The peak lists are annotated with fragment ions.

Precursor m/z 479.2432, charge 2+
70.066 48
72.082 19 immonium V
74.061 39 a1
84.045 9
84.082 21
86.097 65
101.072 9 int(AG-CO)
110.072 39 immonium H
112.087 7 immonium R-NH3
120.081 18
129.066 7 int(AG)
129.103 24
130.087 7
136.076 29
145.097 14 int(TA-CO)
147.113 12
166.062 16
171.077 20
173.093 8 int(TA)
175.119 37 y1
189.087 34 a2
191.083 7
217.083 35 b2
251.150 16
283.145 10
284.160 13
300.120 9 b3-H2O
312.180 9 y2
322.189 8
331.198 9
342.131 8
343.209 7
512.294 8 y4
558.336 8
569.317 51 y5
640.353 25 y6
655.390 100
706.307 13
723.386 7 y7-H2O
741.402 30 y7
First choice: TDTAGTVHR
Estimated confidence: confident, 99%
Modified residues: none
Error: +4.5 ppm
Bonds covered: 6 of 8
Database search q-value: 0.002
Protein: Thioredoxin reductase (trxB1, A0ABY3Z495)
Protein's organism: Streptomyces rimosus
Precursor neutral mass: 956.472 Da
Cleavage: one end was not made by the enzyme
Order taken from the database: T1-D2, T6-V7

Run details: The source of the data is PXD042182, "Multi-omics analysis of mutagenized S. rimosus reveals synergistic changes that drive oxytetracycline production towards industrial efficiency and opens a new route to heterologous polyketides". Taxonomy: Streptomyces rimosus subsp. rimosus. Conditions of this sample: material: cells. Proteolysis was carried out with trypsin. Instrument = Q Exactive HF. The software merged each recognised isotope cluster into one peak at charge 1.